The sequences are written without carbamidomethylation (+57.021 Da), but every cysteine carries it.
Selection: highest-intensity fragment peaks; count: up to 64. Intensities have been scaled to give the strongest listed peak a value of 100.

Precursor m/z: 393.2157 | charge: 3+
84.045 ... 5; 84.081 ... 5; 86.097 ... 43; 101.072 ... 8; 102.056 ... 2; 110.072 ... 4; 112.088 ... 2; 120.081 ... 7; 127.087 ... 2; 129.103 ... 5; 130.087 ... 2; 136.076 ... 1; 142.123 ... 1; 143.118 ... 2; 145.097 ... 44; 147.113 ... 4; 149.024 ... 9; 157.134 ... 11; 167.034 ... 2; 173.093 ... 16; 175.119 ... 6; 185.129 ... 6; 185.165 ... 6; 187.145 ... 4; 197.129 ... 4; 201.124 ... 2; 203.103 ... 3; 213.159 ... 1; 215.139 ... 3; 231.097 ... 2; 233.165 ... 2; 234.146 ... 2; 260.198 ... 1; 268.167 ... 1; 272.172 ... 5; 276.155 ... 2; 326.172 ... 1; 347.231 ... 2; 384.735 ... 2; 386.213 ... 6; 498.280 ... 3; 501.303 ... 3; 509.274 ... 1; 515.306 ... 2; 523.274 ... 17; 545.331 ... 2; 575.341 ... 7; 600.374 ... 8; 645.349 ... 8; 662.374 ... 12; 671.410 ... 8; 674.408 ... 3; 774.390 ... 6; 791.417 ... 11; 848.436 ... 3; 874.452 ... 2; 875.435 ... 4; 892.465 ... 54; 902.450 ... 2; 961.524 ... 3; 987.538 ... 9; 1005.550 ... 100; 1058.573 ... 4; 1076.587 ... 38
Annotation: {"immonium E-H2O": 84.045, "immonium L/I": 86.097, "immonium E": 102.056, "immonium R-NH3": 112.088, "immonium F": 120.081, "a2": 145.097, "AL-CO internal": 157.134, "b2": 173.093, "y1": 175.119, "AL internal": 185.129, "LT-CO internal": 187.145, "LT-H2O internal": 197.129, "TE-CO internal": 203.103, "LT internal": 215.139, "TE internal": 231.097, "b3-H2O": 268.167, "y2": 272.172, "y4-NH3": 498.280, "y4": 515.306, "y5-NH3": 645.349, "y5": 662.374, "y6-NH3": 774.390, "y6": 791.417, "y7-H2O": 874.452, "y7-NH3": 875.435, "y7": 892.465, "y8-H2O": 987.538, "y8": 1005.550, "y9-H2O": 1058.573, "y9": 1076.587}
Candidate peptides:
- TALTEFSRPR | 0.99
Chemical formula: C51H84N16O16
Share of listed intensity explained: 76%
Protein: DNA gyrase subunit A (gyrA, A0A7H8UF28)
Residues: 658-667

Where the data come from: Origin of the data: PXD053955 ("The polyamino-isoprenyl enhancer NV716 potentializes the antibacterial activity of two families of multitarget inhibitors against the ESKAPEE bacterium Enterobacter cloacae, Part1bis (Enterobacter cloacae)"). The sample was prepared from Enterobacter cloacae. Recorded for this sample: strain: ATCC 23355; material: cell lysate; extract: streptavidin enrichment of click-labelled proteins. Peptides were generated by digestion with trypsin. The instrument in this experiment was Q Exactive Plus. Where isotope peaks gave a fragment's charge, it was converted to its singly charged m/z.